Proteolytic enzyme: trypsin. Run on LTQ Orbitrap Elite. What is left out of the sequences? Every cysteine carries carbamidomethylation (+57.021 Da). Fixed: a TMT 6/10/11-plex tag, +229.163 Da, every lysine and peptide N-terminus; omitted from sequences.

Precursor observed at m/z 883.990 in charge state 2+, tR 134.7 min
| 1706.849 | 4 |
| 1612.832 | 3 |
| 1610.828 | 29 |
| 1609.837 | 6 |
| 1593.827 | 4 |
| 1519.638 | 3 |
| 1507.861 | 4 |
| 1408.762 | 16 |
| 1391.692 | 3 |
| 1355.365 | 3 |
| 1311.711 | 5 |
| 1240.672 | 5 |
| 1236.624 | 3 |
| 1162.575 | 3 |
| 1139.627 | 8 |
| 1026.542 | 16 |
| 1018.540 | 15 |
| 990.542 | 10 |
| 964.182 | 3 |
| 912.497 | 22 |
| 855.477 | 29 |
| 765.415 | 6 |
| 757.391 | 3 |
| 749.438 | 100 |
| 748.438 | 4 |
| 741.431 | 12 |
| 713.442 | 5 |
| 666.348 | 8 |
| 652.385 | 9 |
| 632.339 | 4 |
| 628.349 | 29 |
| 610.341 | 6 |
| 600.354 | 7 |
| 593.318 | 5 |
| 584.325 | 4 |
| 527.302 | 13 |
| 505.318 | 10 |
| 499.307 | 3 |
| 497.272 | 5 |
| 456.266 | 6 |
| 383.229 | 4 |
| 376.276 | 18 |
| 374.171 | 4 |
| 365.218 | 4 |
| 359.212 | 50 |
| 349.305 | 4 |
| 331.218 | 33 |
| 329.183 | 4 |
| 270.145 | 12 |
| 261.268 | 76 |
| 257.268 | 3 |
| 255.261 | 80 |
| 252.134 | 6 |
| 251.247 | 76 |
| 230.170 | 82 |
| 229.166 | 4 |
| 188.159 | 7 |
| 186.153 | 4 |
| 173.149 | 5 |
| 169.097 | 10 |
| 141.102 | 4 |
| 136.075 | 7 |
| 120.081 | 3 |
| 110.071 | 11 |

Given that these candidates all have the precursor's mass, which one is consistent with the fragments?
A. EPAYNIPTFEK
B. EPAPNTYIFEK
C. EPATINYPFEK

Option: C; peptide: EPATINYPFEK.

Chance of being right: 99%
Peak assignments: 749.438 -> y4 | 230.170 -> intact tag | 359.212 -> b1 | 331.218 -> a1 | 628.349 -> b4 | 855.477 -> b6 | 912.497 -> y5 | 376.276 -> y1 | 1026.542 -> y6 | 1408.762 -> y10 | 1018.540 -> b7 | 527.302 -> b3 | 741.431 -> b5 | 270.145 -> internal PAT | 505.318 -> y2 | 169.097 -> internal PA | 990.542 -> a7 | 652.385 -> y3 | 1139.627 -> y7 | 136.075 -> imm Y | 600.354 -> a4 | 456.266 -> b2 | 610.341 -> b4-H2O | 252.134 -> internal PAT-H2O | 497.272 -> internal PATIN | 1311.711 -> y9 | 1240.672 -> y8 | 713.442 -> a5 | 383.229 -> internal PATI | 374.171 -> internal PFE | 141.102 -> internal PA-CO | 329.183 -> internal TIN | 499.307 -> a3 | 1391.692 -> b10 | 120.081 -> imm F